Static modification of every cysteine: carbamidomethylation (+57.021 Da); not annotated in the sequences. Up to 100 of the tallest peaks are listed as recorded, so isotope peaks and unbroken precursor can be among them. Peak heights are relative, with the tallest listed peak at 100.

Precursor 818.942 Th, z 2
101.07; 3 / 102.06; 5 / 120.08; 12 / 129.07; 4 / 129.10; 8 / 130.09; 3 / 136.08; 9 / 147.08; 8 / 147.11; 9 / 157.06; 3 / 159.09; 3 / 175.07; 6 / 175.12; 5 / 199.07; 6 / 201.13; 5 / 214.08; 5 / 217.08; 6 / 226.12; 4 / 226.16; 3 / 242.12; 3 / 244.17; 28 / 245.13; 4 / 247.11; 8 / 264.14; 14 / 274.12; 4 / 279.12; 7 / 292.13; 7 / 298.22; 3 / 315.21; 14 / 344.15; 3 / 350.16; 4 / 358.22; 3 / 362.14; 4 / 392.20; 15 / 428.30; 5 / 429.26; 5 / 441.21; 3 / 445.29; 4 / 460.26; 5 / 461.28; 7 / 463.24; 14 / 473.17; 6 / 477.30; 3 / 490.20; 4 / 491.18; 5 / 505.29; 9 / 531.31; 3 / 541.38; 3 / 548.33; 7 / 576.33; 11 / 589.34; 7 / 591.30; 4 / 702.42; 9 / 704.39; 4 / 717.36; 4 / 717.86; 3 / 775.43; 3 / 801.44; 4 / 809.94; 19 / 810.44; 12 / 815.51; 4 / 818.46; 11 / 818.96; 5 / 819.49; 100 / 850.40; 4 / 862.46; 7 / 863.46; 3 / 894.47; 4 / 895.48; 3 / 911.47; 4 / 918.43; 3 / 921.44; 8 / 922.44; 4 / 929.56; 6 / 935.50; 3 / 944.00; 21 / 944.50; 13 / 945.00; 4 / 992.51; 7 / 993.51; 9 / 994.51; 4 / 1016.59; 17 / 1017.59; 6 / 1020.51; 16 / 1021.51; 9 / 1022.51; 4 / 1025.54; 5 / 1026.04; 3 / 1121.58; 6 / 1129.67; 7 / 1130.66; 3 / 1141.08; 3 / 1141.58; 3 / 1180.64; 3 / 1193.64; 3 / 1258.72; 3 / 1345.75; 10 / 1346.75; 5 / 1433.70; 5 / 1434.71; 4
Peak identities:
m/z 147.11: y1
m/z 461.28: y4
m/z 589.34: y5
m/z 702.42: y6
m/z 815.51: y7
m/z 929.56: y8
m/z 1016.59: y9
m/z 1129.67: y10
m/z 1258.72: y11
m/z 1345.75: y12
m/z 292.13: b2
m/z 129.10: y1-H2O
m/z 130.09: y1-NH3
m/z 274.12: b2-H2O
m/z 362.14: b3-NH3
m/z 490.20: b4-H2O
m/z 491.18: b4-NH3
m/z 918.43: b8-NH3
m/z 101.07: a1
m/z 264.14: a2
m/z 809.94: parent-H2O^2
m/z 102.06: immonium E
m/z 136.08: immonium Y
m/z 810.44: parent-H2O^2 13C
m/z 1017.59: y9 13C
m/z 1130.66: y10 13C
m/z 1346.75: y12 13C
Plausible peptides:
1. QYSELSNLLQNSLK (99%)
Modifications: none
Chemical formula: C71H117N19O25
Calculated monoisotopic mass: 1635.8468 Da
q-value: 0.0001
From protein: Uncharacterized protein (RAK27_07715, A0AAW9K102)
Species: Carnobacterium maltaromaticum
Measured neutral mass: 1635.869 Da
Stretches of unproven order: Q1-Y2, N11-L13

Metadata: Recorded for this sample: material: bacterial cells; medium: meat simulation medium; time: exponential growth phase. Protein digestion was performed with trypsin. Data were collected with HCD fragmentation on Q Exactive HF-X.